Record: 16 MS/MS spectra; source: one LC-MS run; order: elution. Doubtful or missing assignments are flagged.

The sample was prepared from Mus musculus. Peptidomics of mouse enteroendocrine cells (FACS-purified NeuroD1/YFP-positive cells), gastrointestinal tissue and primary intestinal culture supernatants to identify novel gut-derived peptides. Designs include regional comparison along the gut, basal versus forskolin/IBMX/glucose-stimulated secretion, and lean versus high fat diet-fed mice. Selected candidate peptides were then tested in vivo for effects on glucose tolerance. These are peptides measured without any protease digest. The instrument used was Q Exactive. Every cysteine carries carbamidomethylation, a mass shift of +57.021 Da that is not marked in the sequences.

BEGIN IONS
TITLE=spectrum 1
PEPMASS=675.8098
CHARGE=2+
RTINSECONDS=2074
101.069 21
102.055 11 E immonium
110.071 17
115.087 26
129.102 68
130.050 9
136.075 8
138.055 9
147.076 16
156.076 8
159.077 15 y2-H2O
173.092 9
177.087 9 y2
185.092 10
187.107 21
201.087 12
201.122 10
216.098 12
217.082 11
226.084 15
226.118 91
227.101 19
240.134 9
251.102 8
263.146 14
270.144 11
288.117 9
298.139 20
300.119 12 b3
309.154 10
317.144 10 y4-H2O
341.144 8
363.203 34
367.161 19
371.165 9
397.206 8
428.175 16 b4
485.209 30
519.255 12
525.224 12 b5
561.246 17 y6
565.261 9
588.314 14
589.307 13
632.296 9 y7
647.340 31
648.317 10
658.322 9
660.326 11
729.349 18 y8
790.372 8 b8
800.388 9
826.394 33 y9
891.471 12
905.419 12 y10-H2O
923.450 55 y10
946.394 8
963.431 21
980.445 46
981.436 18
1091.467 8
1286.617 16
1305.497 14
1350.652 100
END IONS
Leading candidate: SDPQPPPAPEASAS - 0.90
Calculated mass: 1349.6099 Da; Measured neutral mass: 1349.605 Da

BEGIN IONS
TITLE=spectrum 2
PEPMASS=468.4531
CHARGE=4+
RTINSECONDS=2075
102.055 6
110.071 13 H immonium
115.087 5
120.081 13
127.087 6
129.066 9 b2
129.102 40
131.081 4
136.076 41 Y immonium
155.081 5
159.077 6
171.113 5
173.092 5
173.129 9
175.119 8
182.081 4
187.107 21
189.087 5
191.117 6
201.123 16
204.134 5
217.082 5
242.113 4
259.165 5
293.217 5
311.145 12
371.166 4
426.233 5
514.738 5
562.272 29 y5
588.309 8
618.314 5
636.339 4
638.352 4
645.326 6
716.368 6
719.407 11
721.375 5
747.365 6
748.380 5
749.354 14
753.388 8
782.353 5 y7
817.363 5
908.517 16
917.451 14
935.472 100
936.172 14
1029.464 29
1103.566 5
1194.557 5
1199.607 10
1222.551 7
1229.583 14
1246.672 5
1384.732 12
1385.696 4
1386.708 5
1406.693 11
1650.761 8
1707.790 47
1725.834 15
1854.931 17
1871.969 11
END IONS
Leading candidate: AGGQDRCSDAAGYPHATH - 0.60
Measured neutral mass: 1869.783 Da

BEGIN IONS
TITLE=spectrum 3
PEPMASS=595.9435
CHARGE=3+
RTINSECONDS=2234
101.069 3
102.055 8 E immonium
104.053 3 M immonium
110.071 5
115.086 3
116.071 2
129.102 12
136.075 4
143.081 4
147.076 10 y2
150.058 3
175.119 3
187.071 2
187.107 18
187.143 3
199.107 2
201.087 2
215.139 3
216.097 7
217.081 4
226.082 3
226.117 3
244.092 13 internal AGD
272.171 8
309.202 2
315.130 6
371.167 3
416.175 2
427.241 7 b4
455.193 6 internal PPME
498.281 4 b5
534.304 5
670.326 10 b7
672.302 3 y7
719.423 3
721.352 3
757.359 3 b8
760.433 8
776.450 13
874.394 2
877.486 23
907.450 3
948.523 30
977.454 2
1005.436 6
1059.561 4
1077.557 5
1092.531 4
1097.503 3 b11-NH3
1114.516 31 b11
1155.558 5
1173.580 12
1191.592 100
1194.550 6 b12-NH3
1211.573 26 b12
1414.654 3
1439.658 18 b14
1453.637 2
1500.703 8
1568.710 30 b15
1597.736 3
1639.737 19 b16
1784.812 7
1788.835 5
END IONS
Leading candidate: RGNVAGDSKNDPPMEAAG - 0.99
Calculated mass: 1784.8112 Da; Species: Mus musculus; Measured neutral mass: 1784.809 Da

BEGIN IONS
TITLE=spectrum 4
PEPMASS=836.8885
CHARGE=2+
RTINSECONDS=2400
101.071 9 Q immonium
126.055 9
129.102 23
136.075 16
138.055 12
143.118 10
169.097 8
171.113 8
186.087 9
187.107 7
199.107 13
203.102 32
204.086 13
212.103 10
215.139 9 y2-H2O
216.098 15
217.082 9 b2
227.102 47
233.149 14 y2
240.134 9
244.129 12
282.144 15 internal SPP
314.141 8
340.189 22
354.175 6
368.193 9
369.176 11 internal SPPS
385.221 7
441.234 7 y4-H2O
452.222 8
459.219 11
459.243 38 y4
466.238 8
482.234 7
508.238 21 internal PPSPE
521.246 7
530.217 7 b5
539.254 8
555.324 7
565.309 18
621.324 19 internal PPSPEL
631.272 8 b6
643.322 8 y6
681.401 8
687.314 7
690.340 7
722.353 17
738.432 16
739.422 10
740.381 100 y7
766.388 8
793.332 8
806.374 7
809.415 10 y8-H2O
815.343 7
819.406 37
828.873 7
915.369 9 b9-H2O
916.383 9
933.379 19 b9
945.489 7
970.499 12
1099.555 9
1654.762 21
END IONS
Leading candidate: TDGQQTSQSPPSPELT - 0.90
Calculated mass: 1671.7588 Da; Species: Mus musculus; Measured neutral mass: 1671.762 Da

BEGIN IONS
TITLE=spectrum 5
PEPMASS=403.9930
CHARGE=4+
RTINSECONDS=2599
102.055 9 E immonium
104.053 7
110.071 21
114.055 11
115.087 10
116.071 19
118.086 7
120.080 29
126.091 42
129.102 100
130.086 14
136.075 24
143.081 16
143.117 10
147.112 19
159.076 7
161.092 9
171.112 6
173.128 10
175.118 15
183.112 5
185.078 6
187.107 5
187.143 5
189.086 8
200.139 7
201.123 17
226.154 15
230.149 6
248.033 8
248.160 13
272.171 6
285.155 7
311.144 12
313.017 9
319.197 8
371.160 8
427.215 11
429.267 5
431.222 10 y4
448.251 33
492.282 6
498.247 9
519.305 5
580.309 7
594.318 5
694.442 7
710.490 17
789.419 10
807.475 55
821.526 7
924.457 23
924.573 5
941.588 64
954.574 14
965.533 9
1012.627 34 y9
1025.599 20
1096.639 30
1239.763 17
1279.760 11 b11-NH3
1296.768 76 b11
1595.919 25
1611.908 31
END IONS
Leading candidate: KSKEQKALRLNINA - 0.60
Measured neutral mass: 1611.943 Da

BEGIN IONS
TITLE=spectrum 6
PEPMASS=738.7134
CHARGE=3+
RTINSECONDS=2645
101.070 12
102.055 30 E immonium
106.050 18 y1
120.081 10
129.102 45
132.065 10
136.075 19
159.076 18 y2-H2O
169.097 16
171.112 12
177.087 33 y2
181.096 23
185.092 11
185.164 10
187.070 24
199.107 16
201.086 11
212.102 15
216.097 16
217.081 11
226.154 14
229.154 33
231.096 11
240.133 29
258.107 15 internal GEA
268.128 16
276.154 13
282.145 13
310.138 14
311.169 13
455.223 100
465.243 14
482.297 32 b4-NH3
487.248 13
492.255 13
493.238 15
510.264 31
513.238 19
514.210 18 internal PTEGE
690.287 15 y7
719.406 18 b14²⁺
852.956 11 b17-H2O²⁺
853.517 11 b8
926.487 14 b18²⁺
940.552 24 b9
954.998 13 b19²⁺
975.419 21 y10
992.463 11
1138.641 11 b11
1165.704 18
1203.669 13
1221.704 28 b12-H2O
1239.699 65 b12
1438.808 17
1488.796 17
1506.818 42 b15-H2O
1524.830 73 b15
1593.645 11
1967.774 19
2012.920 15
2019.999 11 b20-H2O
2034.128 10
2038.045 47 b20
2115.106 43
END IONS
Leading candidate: ITRKPASVSPTTPTSPTEGEAS - 0.90
Calculated mass: 2213.1176 Da; Species: Mus musculus; Measured neutral mass: 2213.118 Da

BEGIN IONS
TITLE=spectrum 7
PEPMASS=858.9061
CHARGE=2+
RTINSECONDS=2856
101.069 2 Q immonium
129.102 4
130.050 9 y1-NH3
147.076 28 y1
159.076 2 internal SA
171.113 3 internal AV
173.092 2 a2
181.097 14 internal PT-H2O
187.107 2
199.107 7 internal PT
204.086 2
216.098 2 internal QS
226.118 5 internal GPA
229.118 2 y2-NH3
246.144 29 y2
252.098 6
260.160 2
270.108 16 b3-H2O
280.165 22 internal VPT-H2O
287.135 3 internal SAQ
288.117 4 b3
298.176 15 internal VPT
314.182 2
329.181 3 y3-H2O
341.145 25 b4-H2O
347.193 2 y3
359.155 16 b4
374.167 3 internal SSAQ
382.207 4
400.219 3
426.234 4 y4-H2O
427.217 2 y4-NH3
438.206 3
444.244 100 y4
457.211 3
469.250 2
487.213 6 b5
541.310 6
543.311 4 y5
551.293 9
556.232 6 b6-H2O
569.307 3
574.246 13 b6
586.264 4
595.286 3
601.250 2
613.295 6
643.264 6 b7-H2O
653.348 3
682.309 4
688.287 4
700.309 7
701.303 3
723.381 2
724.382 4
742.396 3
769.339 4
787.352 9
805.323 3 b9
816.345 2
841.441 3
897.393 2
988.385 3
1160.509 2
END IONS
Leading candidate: [Acetyl]-ASSAQSSGSSGGPAVPTVQ - 0.99
Calculated mass: 1715.7962 Da; Species: Mus musculus; Measured neutral mass: 1715.798 Da

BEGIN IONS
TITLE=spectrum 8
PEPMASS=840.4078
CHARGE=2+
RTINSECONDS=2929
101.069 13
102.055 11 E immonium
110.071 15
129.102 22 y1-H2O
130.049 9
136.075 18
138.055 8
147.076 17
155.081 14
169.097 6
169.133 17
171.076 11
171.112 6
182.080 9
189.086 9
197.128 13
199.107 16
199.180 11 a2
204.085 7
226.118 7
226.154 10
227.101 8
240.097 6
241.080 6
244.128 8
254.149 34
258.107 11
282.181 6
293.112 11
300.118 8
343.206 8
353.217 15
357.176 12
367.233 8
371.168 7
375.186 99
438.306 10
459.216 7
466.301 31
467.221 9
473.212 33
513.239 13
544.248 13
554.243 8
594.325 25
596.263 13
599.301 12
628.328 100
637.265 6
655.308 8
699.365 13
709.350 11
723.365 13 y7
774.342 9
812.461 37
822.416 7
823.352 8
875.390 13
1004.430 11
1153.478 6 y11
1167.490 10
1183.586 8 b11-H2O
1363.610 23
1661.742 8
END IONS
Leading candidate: IIQATDADEPFTGSSK - 0.60
Measured neutral mass: 1678.801 Da
Probable co-eluting peptide: TSEPVYETTEAPGHY (2+), giving 182.080 = y1; 189.086 = b2; 473.212 = y4; 544.248 = y5; 774.342 = y7; 875.390 = y8; 1004.430 = y9; 1167.490 = y10; 1363.610 = y12

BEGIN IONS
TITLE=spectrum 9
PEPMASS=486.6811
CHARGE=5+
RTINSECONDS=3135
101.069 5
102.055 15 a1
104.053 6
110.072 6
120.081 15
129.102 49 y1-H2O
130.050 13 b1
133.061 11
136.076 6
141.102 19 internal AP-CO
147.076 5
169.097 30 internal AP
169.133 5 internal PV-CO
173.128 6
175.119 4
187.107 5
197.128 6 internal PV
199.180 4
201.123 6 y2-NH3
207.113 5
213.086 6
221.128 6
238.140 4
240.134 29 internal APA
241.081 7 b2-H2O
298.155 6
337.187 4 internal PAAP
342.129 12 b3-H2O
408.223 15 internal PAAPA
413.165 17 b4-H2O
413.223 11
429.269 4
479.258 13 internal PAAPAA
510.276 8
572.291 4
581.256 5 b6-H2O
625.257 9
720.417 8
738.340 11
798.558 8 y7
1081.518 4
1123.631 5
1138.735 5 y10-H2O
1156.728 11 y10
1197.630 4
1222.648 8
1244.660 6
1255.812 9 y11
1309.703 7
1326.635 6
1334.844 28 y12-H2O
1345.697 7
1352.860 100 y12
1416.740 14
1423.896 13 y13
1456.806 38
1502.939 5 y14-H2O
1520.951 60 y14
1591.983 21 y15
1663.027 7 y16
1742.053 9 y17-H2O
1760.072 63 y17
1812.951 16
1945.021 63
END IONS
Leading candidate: [Acetyl]-SETAPAAPAAPAPVEKTPVKKKAK - 0.90
Calculated mass: 2428.3690 Da; Species: Mus musculus; Measured neutral mass: 2428.369 Da

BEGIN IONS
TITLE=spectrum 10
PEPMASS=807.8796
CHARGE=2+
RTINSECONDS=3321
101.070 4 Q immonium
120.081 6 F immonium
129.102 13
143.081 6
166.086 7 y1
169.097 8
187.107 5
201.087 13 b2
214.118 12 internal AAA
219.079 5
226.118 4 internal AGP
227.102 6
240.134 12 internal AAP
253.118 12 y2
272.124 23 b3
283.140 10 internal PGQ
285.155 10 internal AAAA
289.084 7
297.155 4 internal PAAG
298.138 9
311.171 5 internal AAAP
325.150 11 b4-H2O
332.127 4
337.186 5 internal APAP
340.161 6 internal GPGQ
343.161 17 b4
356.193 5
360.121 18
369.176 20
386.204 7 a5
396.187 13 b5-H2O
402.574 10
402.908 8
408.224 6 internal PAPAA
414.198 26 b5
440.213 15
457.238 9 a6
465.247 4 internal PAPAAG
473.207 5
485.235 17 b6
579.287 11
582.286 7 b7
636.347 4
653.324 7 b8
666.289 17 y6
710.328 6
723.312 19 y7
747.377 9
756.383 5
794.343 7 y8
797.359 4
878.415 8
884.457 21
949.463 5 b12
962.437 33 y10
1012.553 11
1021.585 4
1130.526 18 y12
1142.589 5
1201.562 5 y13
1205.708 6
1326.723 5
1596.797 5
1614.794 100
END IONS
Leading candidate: AEAAAAPAPAAGPGQMSF - 0.99
Calculated mass: 1613.7508 Da; Species: Mus musculus; Measured neutral mass: 1613.745 Da

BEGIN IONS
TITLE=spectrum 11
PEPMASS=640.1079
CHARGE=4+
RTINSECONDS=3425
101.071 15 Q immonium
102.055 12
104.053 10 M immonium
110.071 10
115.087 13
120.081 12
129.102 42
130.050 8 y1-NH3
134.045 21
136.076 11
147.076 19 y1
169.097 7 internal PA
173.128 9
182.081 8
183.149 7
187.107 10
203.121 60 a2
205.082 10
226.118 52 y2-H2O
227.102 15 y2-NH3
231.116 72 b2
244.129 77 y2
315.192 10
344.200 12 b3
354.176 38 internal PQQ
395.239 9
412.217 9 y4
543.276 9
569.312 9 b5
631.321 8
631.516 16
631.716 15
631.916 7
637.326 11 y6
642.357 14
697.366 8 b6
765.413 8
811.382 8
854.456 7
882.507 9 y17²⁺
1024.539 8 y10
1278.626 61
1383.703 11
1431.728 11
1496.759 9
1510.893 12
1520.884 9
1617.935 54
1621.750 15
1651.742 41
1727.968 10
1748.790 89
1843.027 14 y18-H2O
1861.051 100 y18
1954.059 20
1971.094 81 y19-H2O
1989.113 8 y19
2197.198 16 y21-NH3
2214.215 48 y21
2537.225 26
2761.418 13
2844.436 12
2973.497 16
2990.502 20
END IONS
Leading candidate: MVIPQQPPLTATKKSATKPQPAPQ - 0.90
Calculated mass: 2556.4098 Da; Species: Mus musculus; Measured neutral mass: 2556.402 Da

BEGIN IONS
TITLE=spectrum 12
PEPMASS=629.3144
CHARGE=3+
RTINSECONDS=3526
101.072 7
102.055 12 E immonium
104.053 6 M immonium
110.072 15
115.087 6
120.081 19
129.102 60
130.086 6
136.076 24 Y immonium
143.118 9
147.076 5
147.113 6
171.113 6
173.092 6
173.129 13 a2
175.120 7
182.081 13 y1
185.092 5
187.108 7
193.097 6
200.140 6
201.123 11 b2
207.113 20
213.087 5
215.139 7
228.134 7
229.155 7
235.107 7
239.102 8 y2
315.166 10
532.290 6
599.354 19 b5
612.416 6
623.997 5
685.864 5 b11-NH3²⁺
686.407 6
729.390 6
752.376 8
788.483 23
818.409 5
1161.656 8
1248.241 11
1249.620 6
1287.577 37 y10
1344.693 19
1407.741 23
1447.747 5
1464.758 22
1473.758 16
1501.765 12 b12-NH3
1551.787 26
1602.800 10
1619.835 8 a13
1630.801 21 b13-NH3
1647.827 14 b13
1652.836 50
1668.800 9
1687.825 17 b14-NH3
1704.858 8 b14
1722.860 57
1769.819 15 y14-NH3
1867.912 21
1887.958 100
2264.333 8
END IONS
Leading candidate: VTRIEERYRPSMEGY - 0.90
Calculated mass: 1884.9152 Da; Measured neutral mass: 1884.921 Da

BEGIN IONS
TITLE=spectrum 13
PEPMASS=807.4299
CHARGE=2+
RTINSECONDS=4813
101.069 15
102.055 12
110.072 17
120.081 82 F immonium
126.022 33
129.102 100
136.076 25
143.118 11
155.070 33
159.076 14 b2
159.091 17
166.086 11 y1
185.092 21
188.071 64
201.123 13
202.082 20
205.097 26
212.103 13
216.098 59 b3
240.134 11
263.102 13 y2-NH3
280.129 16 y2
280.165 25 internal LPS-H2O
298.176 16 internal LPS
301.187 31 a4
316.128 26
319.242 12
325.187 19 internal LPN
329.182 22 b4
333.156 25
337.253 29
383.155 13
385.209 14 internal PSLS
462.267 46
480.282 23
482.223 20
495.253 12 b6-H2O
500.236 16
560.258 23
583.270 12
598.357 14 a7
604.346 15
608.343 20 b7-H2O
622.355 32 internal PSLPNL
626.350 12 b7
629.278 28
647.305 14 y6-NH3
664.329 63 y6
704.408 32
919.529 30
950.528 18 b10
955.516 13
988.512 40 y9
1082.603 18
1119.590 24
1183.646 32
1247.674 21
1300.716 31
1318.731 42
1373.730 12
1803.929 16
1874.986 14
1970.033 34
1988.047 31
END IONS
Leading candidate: SAGLPSLPNLPSLSNF - 0.90
Calculated mass: 1612.8461 Da; Species: Mus musculus; Measured neutral mass: 1612.845 Da

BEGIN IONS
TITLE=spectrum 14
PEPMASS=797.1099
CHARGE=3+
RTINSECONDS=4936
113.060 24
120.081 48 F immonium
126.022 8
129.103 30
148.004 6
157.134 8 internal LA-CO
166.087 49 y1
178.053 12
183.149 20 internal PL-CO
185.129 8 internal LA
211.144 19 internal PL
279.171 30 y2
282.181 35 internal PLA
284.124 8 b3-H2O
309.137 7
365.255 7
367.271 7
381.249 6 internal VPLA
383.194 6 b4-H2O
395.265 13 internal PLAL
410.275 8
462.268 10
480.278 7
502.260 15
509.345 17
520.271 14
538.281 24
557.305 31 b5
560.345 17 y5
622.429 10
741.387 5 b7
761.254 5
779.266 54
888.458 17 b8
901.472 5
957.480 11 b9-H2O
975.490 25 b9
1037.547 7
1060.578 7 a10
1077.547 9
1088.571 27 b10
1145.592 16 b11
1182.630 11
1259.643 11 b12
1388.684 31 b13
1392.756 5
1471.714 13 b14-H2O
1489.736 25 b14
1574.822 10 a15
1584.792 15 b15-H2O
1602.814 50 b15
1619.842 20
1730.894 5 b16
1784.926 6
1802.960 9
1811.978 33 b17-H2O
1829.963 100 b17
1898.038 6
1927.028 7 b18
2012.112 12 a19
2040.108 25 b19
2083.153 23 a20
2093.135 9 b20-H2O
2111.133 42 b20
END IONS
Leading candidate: [Acetyl]-ASTVRPSFSLGNETLKVPLALF - 0.99
Calculated mass: 2388.3053 Da; Species: Mus musculus; Measured neutral mass: 2388.308 Da

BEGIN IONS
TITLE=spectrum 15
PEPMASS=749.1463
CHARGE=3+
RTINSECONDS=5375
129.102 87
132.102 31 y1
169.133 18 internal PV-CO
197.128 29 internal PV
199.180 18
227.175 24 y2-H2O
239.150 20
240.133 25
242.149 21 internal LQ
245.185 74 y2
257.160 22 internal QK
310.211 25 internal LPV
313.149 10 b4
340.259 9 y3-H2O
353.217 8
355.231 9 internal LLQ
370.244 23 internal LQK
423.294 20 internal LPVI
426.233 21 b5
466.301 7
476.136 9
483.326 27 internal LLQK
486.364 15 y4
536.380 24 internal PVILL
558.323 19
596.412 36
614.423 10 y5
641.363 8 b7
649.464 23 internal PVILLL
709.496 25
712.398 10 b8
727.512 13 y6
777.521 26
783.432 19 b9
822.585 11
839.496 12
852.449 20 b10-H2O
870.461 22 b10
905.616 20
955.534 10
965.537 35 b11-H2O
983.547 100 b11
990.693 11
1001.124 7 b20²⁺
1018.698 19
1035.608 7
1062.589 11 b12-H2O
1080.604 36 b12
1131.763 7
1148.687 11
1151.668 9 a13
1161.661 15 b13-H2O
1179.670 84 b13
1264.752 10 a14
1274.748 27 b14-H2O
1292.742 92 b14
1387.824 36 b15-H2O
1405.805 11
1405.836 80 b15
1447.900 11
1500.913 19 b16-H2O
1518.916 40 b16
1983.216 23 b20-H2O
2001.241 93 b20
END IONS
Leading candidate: GSPALKSAASLPVILLLQKILL - 0.99
Calculated mass: 2244.4185 Da; Species: Mus musculus; Measured neutral mass: 2244.417 Da

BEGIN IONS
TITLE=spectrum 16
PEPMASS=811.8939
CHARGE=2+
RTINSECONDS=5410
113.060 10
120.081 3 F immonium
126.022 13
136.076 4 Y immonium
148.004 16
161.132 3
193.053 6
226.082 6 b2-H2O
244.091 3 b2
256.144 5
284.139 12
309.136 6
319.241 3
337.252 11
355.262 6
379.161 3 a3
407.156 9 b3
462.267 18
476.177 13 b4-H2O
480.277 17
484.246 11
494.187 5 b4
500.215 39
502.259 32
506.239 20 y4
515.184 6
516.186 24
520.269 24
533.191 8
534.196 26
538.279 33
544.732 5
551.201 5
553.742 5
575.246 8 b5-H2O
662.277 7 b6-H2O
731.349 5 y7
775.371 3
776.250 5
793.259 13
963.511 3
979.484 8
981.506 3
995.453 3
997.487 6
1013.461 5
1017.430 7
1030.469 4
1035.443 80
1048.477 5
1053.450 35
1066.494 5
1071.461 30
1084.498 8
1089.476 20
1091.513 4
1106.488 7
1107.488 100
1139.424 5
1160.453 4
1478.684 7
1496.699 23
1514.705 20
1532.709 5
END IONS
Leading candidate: [Acetyl]-SNYSVSLVGPAPWGF - 0.90
Calculated mass: 1621.7777 Da; Species: Mus musculus; Measured neutral mass: 1621.773 Da